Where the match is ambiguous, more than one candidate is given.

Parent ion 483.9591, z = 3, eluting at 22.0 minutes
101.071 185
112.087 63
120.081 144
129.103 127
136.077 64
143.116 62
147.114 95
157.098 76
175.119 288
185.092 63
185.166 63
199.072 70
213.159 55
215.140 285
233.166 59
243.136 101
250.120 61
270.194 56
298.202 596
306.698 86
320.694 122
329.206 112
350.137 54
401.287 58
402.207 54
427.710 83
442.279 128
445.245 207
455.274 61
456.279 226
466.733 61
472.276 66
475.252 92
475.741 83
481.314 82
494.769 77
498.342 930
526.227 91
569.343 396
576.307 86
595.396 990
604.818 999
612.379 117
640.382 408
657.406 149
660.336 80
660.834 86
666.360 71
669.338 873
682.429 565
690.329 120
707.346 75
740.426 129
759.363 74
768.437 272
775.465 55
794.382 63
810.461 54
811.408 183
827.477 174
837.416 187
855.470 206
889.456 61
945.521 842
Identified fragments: immonium Q at 101.071; immonium R-NH3 at 112.087; y1 at 175.119; b2 at 270.194; y5 2+ at 298.202; b6 2+ at 320.694; y3 at 401.287; y4-NH3 at 481.314; y4 at 498.342; b5 at 569.343; y5 at 595.396; b6 at 640.382; y6 at 682.429; b7 at 768.437; a8 at 827.477; b8 at 855.470
Assignment: LRIGEAQSPPLIR - 0.99
Elemental formula: C64H112N20O18
Calculated monoisotopic mass: 1448.8463 Da
Bonds covered: 8 of 12
Protein: (4Fe-4S)-binding protein (C3Y92_04250, A0A4P6HHA3)
Position in protein: 151-163
Observed mass: 1448.855 Da

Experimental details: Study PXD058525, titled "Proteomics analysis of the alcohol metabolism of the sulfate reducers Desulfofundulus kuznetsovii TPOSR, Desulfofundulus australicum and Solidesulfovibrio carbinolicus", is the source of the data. The sample: material: cells; genotype: wild type; treatment: electron donor: ethanol; dose: 20 mM; medium: sulfate basal medium with cobalt and vitamin B12; time: mid-exponential phase. Protease for the digest: trypsin. Data were collected with HCD fragmentation on Orbitrap Exploris 480.